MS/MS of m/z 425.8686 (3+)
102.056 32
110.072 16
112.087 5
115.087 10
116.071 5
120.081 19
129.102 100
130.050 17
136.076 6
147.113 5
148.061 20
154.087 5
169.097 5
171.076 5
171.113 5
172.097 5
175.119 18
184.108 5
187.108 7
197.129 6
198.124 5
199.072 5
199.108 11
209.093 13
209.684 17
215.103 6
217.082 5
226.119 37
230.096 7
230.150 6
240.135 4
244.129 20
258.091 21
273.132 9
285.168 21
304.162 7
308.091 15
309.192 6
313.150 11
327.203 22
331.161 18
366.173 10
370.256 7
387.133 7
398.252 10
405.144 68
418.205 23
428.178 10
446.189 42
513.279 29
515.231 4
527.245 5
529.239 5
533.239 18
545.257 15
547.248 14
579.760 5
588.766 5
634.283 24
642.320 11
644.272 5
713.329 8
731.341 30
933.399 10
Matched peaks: y1 +E (148.061) | y2 +C[+57.0215] (308.091) | y3 +P (405.144) | y4 +K (533.239) | y5 +T (634.283) | y6 +P (731.341) | y6^2 (366.173) | y8 +SD (933.399) | y10^2 +DK (588.766) | b2 +VD (215.103) | b5 +KSD (545.257) | b5^2 (273.132) | y1-H2O (130.050) | y3-H2O (387.133) | y4-H2O (515.231) | y6-H2O (713.329) | y10-H2O^2 (579.760) | b5-H2O (527.245) | a2 (187.108) | int. PTK-H2O (309.192) | int. DKS-H2O (313.150) | int. PTK (327.203) | int. DKS (331.161) | int. DKSD (446.189) | immonium E (102.056)
Proposed sequence: VDKSDPTKPC[+57.0215]E (0.99)
Mods: carbamidomethylation on C10; Formula: C52H86N14O21S; Precursor mass error: +2.1 ppm; Matched intensity: 45%; Backbone bonds with an ion: 9 of 10; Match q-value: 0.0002; Precursor neutral mass: 1274.584 Da; Stretches of unproven order: S4-D5
Probable co-eluting peptide: RQLDESENER, charge 3, m/z 425.87; its peaks: y1 (175.119) | b2 (285.168) | y2 (304.162) | b3 (398.252) | y3 (418.205) | b4 (513.279) | y4 (547.248) | b5 (642.320)

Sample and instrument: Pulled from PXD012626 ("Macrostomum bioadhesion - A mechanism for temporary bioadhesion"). Sample species: Macrostomum lignano. Sample conditions: strain: DV1; material: tail tissue; extract: deglycosylated. The digestion used trypsin. The fragmentation method was HCD, and the measurements were made on Q Exactive.